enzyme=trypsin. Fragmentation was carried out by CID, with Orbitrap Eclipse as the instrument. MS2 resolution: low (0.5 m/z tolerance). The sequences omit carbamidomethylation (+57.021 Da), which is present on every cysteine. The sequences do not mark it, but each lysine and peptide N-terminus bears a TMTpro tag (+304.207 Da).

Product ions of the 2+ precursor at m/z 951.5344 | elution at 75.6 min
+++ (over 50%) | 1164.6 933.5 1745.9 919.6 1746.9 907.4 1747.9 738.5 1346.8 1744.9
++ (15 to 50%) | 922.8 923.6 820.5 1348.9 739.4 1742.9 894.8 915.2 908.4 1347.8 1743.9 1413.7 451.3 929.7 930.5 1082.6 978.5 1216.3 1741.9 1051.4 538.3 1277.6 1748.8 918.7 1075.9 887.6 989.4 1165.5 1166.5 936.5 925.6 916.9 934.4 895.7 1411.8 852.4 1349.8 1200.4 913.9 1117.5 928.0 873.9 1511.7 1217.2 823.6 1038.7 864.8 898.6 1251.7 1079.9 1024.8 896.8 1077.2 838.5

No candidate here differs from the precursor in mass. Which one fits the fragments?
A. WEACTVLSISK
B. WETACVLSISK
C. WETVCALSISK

The answer is WETVCALSISK, option C.

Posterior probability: 99%
Assigned peaks: 451.3 y1 | 538.3 y2 | 738.5 y4 | 820.5 b4 | 1051.4 b6 | 1082.6 y7 | 1164.6 b7 | 1165.5 b7+i | 1251.7 b8 | 1411.8 y10